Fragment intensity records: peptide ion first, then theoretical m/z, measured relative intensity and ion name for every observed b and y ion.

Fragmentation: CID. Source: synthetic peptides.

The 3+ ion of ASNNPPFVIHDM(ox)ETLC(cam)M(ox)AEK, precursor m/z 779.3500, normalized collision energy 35
273.119	11 [b3]
276.155	10 [y2]
347.193	6 [y3]
384.175	10 [y6++]
387.162	60 [b4]
484.215	17 [b5]
494.228	13 [y4]
499.220	4 [y8++]
539.277	9 [b10++]
581.268	15 [b6]
596.791	9 [b11++]
630.251	20 [y10++]
654.259	31 [y5]
670.309	9 [b12++]
698.781	81 [y11++]
728.336	20 [b7]
734.830	42 [b13++]
755.323	210 [y12++]
767.343	74 [y6]
785.354	1 [b14++]
804.857	67 [y13++]
827.405	17 [b8]
868.390	10 [y7]
878.391	20 [y14++]
921.911	4 [b16++]
926.918	279 [y15++]
940.489	13 [b9]
975.444	999 [y16++]
995.429	4 [b17++]
997.433	10 [y8]
1030.947	75 [b18++]
1032.465	117 [y17++]
1077.548	3 [b10]
1095.469	18 [b19++]
1133.003	9 [y19++]
1144.468	27 [y9]
1192.575	1 [b11]
1259.495	3 [y10]
1339.610	3 [b12]
1396.554	2 [y11]
1682.784	1 [b15]

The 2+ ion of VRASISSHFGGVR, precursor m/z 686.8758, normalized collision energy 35
256.177	227 [b2]
274.187	178 [y2]
327.214	128 [b3]
331.209	323 [y3]
336.682	119 [y6++]
351.201	275 [b7++]
380.198	926 [y7++]
388.230	319 [y4]
414.246	192 [b4]
419.730	265 [b8++]
493.264	223 [b9++]
521.775	301 [b10++]
523.773	204 [y10++]
527.330	260 [b5]
535.299	349 [y5]
550.286	904 [b11++]
559.291	537 [y11++]
599.820	467 [b12++]
614.362	431 [b6]
637.342	468 [y12++]
672.358	858 [y6]
701.394	168 [b7]
759.390	431 [y7]
838.453	426 [b8]
846.422	871 [y8]
959.506	130 [y9]
985.521	316 [b9]
1042.543	101 [b10]
1046.538	387 [y10]
1099.564	232 [b11]
1117.575	749 [y11]
1198.633	999 [b12]

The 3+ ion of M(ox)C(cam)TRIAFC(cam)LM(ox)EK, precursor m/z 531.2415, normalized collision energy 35
212.099	7 [y3++]
268.641	46 [y4++]
276.155	66 [y2]
283.115	53 [b4++]
308.073	80 [b2]
339.657	129 [b5++]
348.656	103 [y5++]
375.175	394 [b6++]
409.121	271 [b3]
422.191	173 [y6++]
423.191	230 [y3]
448.710	154 [b7++]
514.251	999 [y8++]
536.275	134 [y4]
565.222	296 [b4]
585.267	69 [b9++]
592.302	180 [y9++]
642.826	643 [y10++]
658.785	99 [b10++]
678.306	115 [b5]
696.305	375 [y5]
723.306	242 [b11++]
749.343	186 [b6]
843.374	361 [y6]
896.412	47 [b7]
914.411	64 [y7]
1027.495	14 [y8]
1056.442	7 [b8]
1169.526	4 [b9]